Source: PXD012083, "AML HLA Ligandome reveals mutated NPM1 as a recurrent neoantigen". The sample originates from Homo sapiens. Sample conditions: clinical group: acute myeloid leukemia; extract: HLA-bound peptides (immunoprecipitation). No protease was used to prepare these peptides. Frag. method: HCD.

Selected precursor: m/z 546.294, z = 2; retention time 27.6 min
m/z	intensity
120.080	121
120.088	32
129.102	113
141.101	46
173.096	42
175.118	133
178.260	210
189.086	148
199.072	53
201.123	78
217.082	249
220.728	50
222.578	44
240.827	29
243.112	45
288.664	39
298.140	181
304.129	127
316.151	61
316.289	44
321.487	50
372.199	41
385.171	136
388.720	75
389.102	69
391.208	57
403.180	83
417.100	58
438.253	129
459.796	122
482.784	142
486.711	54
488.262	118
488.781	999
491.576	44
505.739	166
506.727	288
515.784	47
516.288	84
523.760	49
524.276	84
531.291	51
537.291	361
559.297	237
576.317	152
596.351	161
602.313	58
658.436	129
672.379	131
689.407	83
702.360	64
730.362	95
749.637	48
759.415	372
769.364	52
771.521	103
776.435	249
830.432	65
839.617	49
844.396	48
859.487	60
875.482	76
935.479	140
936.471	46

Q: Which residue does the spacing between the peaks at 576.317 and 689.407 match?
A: The step is 113.090; leucine or isoleucine (L/I) has residue mass 113.084 and matches it.

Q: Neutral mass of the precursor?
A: 1090.573 Da, from (m/z − 1.00728) × 2.

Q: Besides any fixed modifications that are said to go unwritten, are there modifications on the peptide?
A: None.

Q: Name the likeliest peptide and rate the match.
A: DTVSIASRSR
Conf.: confident, 99%
Alternative assignments: -

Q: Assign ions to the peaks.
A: 175.118 (y1), 189.086 (a2), 199.072 (b2-H2O), 201.123 (internal TV), 217.082 (b2), 288.664 (y5++), 298.140 (b3-H2O), 316.151 (b3), 385.171 (b4-H2O), 388.720 (y7++), 403.180 (b4), 438.253 (y8++), 488.262 (y4-NH3), 488.781 (y9++), 537.291 (precursor-H2O++), 559.297 (y5-NH3), 576.317 (y5), 672.379 (y6-NH3), 689.407 (y6), 759.415 (y7-NH3), 776.435 (y7), 830.432 (b8)

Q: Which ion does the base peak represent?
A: At m/z 488.781 the ion is y9++, which denotes the last 9 residues (TVSIASRSR), charge 2+.

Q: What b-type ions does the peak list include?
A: b2, b3, b4 and b8.